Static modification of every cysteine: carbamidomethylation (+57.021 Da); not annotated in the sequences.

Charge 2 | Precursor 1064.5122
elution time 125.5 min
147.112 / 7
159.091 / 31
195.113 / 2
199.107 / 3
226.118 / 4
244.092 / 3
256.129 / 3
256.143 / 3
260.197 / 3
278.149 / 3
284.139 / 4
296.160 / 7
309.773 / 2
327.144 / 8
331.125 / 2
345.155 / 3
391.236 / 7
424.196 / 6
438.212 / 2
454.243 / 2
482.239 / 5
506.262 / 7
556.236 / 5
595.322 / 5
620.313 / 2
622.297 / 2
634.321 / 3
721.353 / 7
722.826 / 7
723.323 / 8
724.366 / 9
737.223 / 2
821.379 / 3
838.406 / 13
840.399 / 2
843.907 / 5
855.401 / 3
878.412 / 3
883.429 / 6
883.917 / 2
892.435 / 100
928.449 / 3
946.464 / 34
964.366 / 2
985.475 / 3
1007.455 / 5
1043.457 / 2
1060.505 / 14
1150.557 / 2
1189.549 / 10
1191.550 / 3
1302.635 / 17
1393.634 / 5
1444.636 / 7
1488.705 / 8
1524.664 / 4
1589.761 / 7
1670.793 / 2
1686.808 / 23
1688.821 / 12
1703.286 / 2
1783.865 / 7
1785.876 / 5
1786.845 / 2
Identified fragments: 147.112 y1 | 159.091 imm. W | 195.113 PP internal | 199.107 PT internal | 244.092 EN internal | 256.143 WP-CO internal | 278.149 PPT-H2O internal | 284.139 WP internal | 296.160 PPT internal | 327.144 b3-H2O | 345.155 b3 | 391.236 y3 | 424.196 b4-H2O | 482.239 WPPT internal | 506.262 y4 | 556.236 PR(cit)GED internal | 595.322 PPTWL internal | 622.297 b6-H2O | 724.366 PPTWLE internal | 843.907 y14^2 | 883.429 y15-H2O^2 | 883.917 y15-NH3^2 | 892.435 y15^2 | 928.449 y8-H2O | 946.464 y8 | 985.475 y16^2 | 1060.505 y9 | 1189.549 y10 | 1302.635 y11 | 1488.705 y12 | 1589.761 y13 | 1686.808 y14 | 1783.865 y15
Assignment: ASWPPTWLENPR(cit)GEDIMK (90%)
Modified residues: citrullination on R12
Formula: C96H142N24O29S
Matched intensity: 74%
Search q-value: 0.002

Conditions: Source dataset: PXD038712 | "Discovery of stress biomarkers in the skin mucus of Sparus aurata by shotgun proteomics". Sample origin: Sparus aurata. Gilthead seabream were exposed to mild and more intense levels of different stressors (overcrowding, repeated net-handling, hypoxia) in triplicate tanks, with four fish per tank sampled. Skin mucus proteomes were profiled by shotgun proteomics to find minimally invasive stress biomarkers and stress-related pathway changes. Experimental condition: material: skin mucus; treatment: hypoxia. Digestion was done with trypsin. Analysis was carried out on Q Exactive.